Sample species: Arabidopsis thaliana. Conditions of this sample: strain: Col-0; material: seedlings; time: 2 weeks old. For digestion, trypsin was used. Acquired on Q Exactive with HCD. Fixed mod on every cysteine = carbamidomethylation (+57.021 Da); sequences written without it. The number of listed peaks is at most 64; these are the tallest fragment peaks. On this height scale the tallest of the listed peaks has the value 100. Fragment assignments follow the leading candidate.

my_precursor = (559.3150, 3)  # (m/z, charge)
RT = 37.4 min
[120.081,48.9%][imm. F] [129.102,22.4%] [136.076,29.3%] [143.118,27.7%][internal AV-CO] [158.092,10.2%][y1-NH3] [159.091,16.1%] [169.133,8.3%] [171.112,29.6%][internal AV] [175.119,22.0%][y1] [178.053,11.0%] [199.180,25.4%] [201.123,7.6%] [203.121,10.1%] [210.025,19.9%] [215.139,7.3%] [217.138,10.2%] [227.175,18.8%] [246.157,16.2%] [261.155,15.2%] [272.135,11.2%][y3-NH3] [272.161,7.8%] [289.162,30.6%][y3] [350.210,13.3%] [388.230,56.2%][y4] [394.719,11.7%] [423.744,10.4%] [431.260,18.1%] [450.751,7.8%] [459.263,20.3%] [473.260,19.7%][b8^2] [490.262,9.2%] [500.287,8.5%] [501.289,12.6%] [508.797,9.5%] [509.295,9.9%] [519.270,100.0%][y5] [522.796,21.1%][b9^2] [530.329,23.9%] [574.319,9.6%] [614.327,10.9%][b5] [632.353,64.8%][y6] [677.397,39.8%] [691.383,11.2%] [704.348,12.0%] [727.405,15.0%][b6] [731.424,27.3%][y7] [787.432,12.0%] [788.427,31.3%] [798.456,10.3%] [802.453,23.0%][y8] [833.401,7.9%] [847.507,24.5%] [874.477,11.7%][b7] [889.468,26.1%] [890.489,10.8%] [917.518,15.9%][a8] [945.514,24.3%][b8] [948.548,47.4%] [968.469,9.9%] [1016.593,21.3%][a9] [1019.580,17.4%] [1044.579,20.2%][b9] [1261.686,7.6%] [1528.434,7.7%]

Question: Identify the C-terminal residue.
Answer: R = arginine.

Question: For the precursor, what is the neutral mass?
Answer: The calculation (m/z − 1.00728) × 3 returns 1674.923 Da.

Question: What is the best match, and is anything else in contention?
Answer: AKREEIFAVIMVGGR [99%]

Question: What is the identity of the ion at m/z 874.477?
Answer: Ion: b7. m/z: 874.477. Corresponds to the first 7 residues (AKREEIF), charge 1+.